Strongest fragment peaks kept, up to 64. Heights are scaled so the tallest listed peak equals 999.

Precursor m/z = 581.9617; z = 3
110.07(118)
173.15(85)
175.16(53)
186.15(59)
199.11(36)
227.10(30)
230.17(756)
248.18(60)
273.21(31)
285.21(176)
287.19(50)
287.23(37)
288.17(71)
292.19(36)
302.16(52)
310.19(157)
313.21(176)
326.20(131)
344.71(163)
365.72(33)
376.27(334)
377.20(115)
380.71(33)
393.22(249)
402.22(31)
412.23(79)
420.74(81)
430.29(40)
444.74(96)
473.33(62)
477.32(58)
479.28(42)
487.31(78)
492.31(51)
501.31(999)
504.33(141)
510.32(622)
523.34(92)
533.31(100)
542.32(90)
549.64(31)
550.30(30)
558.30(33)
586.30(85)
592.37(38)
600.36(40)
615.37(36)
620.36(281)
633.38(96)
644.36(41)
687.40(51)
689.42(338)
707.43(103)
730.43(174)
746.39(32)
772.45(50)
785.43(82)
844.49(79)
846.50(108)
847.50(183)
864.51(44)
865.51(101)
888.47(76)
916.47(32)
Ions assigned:
cleaved tag: 230.17
b3++: 302.16
y4++: 365.72
y1: 376.27
b5-H3PO4++: 393.22
y2-NH3: 487.31
y2: 504.33
b3-NH3: 586.30
y3-H2O: 615.37
y3: 633.38
y4: 730.43
b5-H3PO4: 785.43
b6-H3PO4: 916.47
Rank 1: (tmt)-RGC(cam)IS(ph)MPEQK(tmt), 0.99
Mods: a TMT 6/10/11-plex tag on the N-terminus, carbamidomethylation on C3, phosphorylation on S5 and a TMT 6/10/11-plex tag on K10
Chemical formula: C64[13C]8H125N18[15N]2O23PS2
Theoretical neutral mass: 1742.8615 Da
Error: +1.0 ppm
Share of listed intensity explained: 27%
Bonds covered: 5 of 9
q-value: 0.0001
Source protein: Nuclear receptor coactivator 4 (NCOA4, Q13772)
Residues: 182-191
Species: Homo sapiens
Observed mass: 1742.863 Da
Stretches of unproven order: R1-C3, I4-M6

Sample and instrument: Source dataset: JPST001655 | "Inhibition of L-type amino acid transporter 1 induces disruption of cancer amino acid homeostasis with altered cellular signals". The sample is from Homo sapiens. Phosphoproteomics of three human biliary tract cancer cell lines treated briefly with the LAT1 inhibitor JPH203 versus untreated controls. Cells were treated for 15 or 30 minutes to find immediate phosphorylation signaling changes. Experimental condition: material: biliary tract cancer cells; strain: KKU-100; time: 15 min; extract: Fe(III)-IMAC phosphopeptide enrichment. The digesting enzyme was trypsin. These spectra were measured on Q Exactive.